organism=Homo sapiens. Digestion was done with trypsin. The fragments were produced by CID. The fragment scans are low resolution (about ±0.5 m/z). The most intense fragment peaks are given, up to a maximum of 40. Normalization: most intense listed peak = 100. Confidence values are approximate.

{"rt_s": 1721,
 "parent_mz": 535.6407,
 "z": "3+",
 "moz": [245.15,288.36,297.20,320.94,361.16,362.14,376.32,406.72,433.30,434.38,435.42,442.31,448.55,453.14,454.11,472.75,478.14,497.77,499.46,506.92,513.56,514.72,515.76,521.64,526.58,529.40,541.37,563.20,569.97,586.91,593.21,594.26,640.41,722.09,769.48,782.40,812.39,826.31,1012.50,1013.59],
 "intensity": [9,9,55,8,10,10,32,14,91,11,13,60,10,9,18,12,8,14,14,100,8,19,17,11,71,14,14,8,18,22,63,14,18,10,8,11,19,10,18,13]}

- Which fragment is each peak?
  y(3)++ 297.20, y(1) 376.32, b(6)++ 406.72, y(2) 433.30, y(2) M+1 434.38, b(2) or b(7)++ 442.31, b(8)-H2O++ 497.77, b(8)++ 506.92, a(3) 513.56, b(3) 541.37, b(9)++ 586.91, y(3) 593.21, y(3) M+1 594.26, b(4) 640.41, b(6) 812.39, b(8) 1012.50, b(8) M+1 1013.59

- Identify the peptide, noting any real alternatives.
  [TMT6plex]-IVVVGDAEC[Carbamidomethyl]GK[TMT6plex], almost certain

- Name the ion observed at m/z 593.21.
  Peak m/z 593.21 -> y(3): the last 3 residues (CGK), charge 1+.

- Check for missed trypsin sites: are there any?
  Count: 0.

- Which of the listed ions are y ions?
  y1, y2 and y3.